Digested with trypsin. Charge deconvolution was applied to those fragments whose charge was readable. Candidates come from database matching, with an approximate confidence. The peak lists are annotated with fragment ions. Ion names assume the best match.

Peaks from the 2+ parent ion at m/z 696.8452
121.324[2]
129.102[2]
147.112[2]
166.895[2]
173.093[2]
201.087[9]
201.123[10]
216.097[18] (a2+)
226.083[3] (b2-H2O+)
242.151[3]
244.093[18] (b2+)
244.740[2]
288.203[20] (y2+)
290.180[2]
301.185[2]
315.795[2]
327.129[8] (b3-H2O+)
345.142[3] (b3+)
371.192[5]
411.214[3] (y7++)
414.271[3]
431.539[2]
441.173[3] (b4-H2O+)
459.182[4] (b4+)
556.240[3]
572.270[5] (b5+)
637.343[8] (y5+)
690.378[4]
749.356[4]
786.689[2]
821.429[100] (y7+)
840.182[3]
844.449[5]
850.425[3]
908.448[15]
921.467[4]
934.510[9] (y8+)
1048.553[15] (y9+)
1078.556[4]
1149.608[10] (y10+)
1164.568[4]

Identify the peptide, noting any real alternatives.
NETNLPSPHDLR - firm, 99%

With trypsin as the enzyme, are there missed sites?
No missed sites.

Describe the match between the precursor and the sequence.
Compared with the calculated m/z (696.8469), the error amounts to -2.5 ppm.

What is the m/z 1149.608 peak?
m/z 1149.608, ion y10+, the last 10 residues (TNLPSPHDLR), charge 1+.

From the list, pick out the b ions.
b2, b3, b4 and b5.